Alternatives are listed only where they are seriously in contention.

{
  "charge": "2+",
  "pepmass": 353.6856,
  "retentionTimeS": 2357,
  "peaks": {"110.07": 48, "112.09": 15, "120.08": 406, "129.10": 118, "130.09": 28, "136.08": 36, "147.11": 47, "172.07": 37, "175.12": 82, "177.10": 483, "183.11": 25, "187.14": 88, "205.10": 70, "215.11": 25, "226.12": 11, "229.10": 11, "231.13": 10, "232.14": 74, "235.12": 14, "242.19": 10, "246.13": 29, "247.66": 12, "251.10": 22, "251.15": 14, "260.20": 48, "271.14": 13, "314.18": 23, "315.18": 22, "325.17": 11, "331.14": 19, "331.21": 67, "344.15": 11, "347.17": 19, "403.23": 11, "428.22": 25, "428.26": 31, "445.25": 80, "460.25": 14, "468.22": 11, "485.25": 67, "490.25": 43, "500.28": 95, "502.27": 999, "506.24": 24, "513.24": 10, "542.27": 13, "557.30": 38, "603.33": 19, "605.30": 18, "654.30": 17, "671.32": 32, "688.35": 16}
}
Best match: GFGNVGR 99%
PTMs: none
Monoisotopic mass: 705.3558 Da
Matched intensity: 71%
Backbone bonds with an ion: 6 of 6
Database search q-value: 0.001
Residues the ladder does not order: none
Peak assignments: 175.12 -> y1 | 232.14 -> y2 | 331.21 -> y3 | 445.25 -> y4 | 502.27 -> y5 | 325.17 -> y6 2+ | 205.10 -> b2 | 215.11 -> y2-NH3 | 314.18 -> y3-NH3 | 428.22 -> y4-NH3 | 485.25 -> y5-NH3 | 177.10 -> a2 | 172.07 -> GN internal | 271.14 -> GNV internal | 112.09 -> Imm-R-NH3 | 120.08 -> Imm-F

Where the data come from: For digestion, trypsin was used. Acquisition instrument: Orbitrap Exploris 480.